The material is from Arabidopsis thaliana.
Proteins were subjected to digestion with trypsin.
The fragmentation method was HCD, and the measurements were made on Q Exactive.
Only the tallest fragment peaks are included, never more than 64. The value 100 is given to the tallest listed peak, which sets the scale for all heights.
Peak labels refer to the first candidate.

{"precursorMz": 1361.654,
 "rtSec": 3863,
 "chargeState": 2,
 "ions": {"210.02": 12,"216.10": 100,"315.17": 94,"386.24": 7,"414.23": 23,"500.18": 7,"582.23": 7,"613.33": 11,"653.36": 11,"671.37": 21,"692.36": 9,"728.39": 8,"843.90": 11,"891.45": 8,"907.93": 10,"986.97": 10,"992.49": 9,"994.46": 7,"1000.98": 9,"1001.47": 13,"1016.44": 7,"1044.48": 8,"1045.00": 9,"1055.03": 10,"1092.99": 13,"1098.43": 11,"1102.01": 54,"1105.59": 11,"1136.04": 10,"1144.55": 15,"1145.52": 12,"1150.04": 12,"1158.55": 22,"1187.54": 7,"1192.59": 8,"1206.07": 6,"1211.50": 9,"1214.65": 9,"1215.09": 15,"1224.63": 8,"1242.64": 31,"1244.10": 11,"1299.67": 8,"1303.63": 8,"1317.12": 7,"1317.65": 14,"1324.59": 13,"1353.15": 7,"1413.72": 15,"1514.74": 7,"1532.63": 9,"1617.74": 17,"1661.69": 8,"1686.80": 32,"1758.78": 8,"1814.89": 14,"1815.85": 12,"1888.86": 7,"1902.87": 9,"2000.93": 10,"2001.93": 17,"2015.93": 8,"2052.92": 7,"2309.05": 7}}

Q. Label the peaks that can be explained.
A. y15 1617.74 | y21 2309.05 | b2 216.10 | b3 315.17 | b4 414.23 | b6 671.37 | b7 728.39 | b8 891.45 | b9 992.49 | b10 1105.59 | b11 1242.64 | b12 1299.67 | b13 1413.72 | b14 1514.74 | b16 1686.80 | b16 2+ 843.90 | b17 1814.89 | b17 2+ 907.93 | b18 2000.93 | b18 2+ 1000.98 | b19 2+ 1044.48 | b20 2+ 1102.01 | b21 2+ 1158.55 | b22 2+ 1215.09 | b24 2+ 1317.12 | b6-H2O 653.36 | b11-H2O 1224.63 | b20-H2O 2+ 1092.99 | b21-NH3 2+ 1150.04 | b22-H2O 2+ 1206.07 | a4 386.24 | a11 1214.65 | p-NH3 2+ 1353.15 | b18 13C 2001.93

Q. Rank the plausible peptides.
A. SQVVKEGYTIHGNTGDQWSDLLGFA
How sure: 99%

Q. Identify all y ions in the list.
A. y15 and y21.

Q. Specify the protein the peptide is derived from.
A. (thale cress) hypothetical protein (AT9943_LOCUS17021, A0A7G2F1H0), residues 216 to 240; it is shared, with other genes numbering 1.

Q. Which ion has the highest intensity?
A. Peak at m/z 216.10, assigned b2: the first 2 residues (SQ), charge 1+.

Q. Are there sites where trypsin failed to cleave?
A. Missed after K5; count 1.